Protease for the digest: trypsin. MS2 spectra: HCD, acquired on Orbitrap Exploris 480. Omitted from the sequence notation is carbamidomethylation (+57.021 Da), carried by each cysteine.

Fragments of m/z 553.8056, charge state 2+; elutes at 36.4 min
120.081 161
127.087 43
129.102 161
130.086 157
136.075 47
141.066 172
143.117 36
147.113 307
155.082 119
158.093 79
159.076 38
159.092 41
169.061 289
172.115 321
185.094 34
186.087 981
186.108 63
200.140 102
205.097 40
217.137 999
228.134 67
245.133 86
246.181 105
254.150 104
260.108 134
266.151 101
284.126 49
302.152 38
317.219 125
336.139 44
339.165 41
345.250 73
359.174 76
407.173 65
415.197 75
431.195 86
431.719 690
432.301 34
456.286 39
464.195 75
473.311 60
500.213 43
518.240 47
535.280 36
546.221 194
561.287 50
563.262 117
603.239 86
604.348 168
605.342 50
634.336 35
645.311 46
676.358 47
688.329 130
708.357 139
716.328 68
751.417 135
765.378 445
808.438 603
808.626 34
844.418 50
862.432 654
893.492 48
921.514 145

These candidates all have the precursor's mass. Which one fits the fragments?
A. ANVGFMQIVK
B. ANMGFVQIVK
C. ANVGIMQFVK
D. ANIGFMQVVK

D, i.e. ANIGFMQVVK.

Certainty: near certain
Ions assigned:
y1: 147.113
y2: 246.181
y3: 345.250
y4: 473.311
y5: 604.348
y6: 751.417
y7: 808.438
b2: 186.087
y1-H2O: 129.102
y1-NH3: 130.086
y4-NH3: 456.286
b2-NH3: 169.061
b4-NH3: 339.165
a2: 158.093
int(GFM): 336.139
int(MQV): 359.174
int(FMQ): 407.173
int(GFMQ): 464.195
imm F: 120.081
Apparently also in the isolation window: MIPGFEDGIK, charge 2, m/z 553.78; its peaks: b2 245.133, y3 317.219, y5 561.287, y6 708.357, y7 765.378, y8 862.432